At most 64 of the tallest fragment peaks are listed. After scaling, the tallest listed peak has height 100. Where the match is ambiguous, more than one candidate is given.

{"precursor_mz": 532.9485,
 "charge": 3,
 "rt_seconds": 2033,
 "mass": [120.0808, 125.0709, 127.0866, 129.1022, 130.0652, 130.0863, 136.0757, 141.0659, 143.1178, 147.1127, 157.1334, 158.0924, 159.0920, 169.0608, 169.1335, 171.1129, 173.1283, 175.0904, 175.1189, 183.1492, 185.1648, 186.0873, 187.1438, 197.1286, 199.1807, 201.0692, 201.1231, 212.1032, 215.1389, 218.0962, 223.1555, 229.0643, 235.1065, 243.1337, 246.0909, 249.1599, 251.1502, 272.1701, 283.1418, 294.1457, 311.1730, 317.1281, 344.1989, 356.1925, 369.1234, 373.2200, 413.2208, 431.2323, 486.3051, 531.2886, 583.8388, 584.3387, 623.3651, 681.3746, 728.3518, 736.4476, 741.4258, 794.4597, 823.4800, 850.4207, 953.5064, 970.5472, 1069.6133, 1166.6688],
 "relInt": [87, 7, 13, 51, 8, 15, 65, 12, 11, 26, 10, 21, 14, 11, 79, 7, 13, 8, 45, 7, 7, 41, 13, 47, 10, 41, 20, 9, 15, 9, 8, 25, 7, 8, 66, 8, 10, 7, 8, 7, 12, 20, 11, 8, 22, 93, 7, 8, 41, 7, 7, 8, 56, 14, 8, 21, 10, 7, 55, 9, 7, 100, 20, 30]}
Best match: MNANPVFSLHIPTR, probability 99%
PTMs: none | Formula: C71H113N21O19S | Calculated mass: 1595.8242 Da | Error: -0.4 ppm | Matched intensity: 69% | Observed mass: 1595.824 Da | Residues the ladder does not order: M1-N2, P12-T13
Peak identities: {"y1": 175.1189, "y3": 373.2200, "y4": 486.3051, "y5": 623.3651, "y6": 736.4476, "y7": 823.4800, "y8": 970.5472, "y9": 1069.6133, "y10": 1166.6688, "y10++": 583.8388, "b2": 246.0909, "b3": 317.1281, "y1-NH3": 158.0924, "y3-NH3": 356.1925, "b2-NH3": 229.0643, "a2": 218.0962, "int PV-CO": 169.1335, "int SL-CO": 173.1283, "int NA": 186.0873, "int PV": 197.1286, "int SL": 201.1231, "int NP": 212.1032, "int LH-CO": 223.1555, "int FS": 235.1065, "int LH": 251.1502, "int ANP": 283.1418, "int NPV": 311.1730, "int PVF": 344.1989, "int PVFS": 431.2323, "int PVFSLH": 681.3746, "immonium F": 120.0808, "y10++ M+1": 584.3387}

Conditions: Proteolytic enzyme: trypsin. MS/MS on Q Exactive HF, fragmentation by HCD.